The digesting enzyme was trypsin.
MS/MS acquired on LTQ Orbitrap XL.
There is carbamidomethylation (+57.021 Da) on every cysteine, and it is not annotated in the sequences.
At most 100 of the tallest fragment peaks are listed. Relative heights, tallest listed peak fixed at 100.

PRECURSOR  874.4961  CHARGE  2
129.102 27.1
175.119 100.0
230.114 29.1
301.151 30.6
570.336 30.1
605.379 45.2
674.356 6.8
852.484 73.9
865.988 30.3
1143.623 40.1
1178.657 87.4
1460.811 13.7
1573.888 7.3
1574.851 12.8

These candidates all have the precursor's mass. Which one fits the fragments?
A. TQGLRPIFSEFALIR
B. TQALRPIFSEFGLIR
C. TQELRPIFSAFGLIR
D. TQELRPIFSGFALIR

Best fit: B

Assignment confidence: secure, 99%
Annotation:
y1	175.119
b2	230.114
b3	301.151
b5	570.336
y5	605.379
b12++	674.356
prec-NH3++	865.988
b10	1143.623
y10	1178.657
b14	1573.888